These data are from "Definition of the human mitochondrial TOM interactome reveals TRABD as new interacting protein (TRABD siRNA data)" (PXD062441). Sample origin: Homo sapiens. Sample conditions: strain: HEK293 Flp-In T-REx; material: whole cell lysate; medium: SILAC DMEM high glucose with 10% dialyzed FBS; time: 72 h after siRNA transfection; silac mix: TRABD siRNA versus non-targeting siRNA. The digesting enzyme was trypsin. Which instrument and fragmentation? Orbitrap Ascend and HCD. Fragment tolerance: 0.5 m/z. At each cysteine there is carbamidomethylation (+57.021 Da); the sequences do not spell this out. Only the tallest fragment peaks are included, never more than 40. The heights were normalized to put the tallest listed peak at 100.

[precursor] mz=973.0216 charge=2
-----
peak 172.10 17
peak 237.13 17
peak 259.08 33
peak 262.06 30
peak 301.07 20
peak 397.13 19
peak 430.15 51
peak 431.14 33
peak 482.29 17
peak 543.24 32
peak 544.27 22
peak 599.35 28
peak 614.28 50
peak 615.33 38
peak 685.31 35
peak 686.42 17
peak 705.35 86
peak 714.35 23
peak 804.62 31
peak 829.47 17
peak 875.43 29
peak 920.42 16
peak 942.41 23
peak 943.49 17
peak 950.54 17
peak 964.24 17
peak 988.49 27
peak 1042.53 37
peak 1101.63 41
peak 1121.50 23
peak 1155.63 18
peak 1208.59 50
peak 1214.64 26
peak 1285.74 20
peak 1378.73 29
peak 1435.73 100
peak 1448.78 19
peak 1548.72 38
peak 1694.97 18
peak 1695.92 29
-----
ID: K(+8.01)LFIGGLSFETTEESLR(+10.01)
Certainty: 0.90
Mods: a heavy SILAC label on K1 and a heavy SILAC label on R17 | Elemental formula: C75[13C]12H139N15[15N]6O28 | Monoisotopic mass: 1944.0323 Da | Mass error: -1.9 ppm | Cleavages seen: 6 of 16 | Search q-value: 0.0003 | Observed mass: 1944.029 Da | Residues the ladder does not order: K1-L2, G6-L7, F9-R17
Identified fragments:
397.13,b3
482.29,a4
964.24,parent-H2O(2+)
1121.50,y9
1208.59,y10
1285.74,b12-NH3
1378.73,y12
1435.73,y13
1548.72,y14
1695.92,y15